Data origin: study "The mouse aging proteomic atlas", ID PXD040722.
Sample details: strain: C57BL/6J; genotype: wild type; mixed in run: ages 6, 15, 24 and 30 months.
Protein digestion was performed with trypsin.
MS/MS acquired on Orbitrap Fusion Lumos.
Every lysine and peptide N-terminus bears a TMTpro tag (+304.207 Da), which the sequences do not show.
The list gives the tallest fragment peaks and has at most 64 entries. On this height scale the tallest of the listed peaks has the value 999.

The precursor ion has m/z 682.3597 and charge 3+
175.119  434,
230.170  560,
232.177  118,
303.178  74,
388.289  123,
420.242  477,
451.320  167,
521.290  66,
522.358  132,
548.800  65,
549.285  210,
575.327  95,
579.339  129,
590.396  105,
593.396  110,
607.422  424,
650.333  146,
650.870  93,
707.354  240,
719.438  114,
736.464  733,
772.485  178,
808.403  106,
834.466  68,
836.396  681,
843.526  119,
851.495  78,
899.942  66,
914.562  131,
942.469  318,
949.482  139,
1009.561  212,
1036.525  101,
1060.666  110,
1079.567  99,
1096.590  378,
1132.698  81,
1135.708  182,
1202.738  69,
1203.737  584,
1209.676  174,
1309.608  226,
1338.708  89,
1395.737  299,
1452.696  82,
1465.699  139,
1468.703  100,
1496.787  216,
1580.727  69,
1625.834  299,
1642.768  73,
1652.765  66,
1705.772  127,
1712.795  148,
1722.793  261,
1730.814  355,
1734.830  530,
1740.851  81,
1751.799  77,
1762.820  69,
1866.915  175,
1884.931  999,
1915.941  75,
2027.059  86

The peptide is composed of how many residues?
13 residues.

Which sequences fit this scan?
DETGELSSADEKR (confidence 0.99)

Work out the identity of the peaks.
175.119  y1
420.242  b1
521.290  a2
548.800  y7 2+
549.285  b2
590.396  y2-NH3
607.422  y2
650.333  b3
707.354  b4
719.438  y3-NH3
736.464  y3
808.403  a5
834.466  y4-NH3
836.396  b5
851.495  y4
949.482  b6
1009.561  y6
1079.567  y7-NH3
1096.590  y7
1209.676  y8
1309.608  b10
1338.708  y9
1395.737  y10
1496.787  y11
1625.834  y12

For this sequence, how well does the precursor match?
Computed m/z 682.3596, giving +0.1 ppm error.

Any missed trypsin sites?
1, C-terminal to K12.

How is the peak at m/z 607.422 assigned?
At m/z 607.422: y2, corresponding to the last 2 residues (KR), charge 1+.

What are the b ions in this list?
b1, b2, b3, b4, b5, b6 and b10.